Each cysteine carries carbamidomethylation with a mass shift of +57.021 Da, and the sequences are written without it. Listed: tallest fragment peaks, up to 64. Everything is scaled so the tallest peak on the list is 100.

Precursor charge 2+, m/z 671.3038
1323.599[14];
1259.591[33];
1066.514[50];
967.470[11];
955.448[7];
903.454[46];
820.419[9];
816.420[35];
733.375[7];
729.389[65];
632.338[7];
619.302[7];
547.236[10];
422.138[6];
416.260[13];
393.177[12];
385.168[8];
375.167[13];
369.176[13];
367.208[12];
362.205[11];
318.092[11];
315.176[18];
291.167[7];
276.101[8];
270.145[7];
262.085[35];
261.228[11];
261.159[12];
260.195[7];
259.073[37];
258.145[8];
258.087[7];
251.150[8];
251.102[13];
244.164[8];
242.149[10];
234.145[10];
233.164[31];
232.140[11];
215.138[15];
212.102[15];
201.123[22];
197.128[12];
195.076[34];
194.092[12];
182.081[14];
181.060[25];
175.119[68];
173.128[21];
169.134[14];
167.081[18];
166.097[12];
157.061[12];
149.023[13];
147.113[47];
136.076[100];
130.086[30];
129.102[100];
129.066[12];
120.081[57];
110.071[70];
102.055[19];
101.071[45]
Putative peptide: QM[+15.9949]YSSPSEAIGR [confident, 99%]
PTMs: oxidation on M2 | Molecular formula: C55H88N16O21S | Calculated mass: 1340.6031 Da | Share of listed intensity explained: 39% | Bond coverage: 8 of 11 | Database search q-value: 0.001 | Precursor neutral mass: 1340.593 Da | Order not fixed by the main ion series: Q1-M2, S7-E8, A9-I10
Assigned peaks:
1323.599[14] n/a;
1259.591[33] n/a;
1066.514[50] y10+;
967.470[11] n/a;
955.448[7] n/a;
903.454[46] y9+;
820.419[9] n/a;
816.420[35] y8+;
733.375[7] n/a;
729.389[65] y7+;
632.338[7] y6+;
619.302[7] n/a;
547.236[10] n/a;
422.138[6] b3-NH3+;
416.260[13] y4+;
393.177[12] n/a;
385.168[8] int. PSEA;
375.167[13] b3-CH4SO+;
369.176[13] n/a;
367.208[12] n/a;
362.205[11] n/a;
318.092[11] n/a;
315.176[18] n/a;
291.167[7] n/a;
276.101[8] b2+;
270.145[7] n/a;
262.085[35] n/a;
261.228[11] n/a;
261.159[12] n/a;
260.195[7] n/a;
259.073[37] b2-NH3+;
258.145[8] n/a;
258.087[7] b2-H2O+;
251.150[8] n/a;
251.102[13] n/a;
244.164[8] n/a;
242.149[10] int. AIG;
234.145[10] n/a;
233.164[31] n/a;
232.140[11] y2+;
215.138[15] n/a;
212.102[15] b2-CH4SO+;
201.123[22] n/a;
197.128[12] n/a;
195.076[34] n/a;
194.092[12] n/a;
182.081[14] n/a;
181.060[25] n/a;
175.119[68] y1+;
173.128[21] n/a;
169.134[14] n/a;
167.081[18] n/a;
166.097[12] n/a;
157.061[12] n/a;
149.023[13] n/a;
147.113[47] n/a;
136.076[100] imm Y;
130.086[30] n/a;
129.102[100] n/a;
129.066[12] n/a;
120.081[57] n/a;
110.071[70] n/a;
102.055[19] imm E;
101.071[45] a1+

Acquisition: The sample comes from Schistosoma mansoni. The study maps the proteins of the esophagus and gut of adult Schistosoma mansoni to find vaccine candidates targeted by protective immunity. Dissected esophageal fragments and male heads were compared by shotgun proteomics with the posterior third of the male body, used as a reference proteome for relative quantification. Recorded for this sample: material: male posterior third (back end); time: adult, 45 days after mouse infection; sex: male. Protease for the digest: trypsin.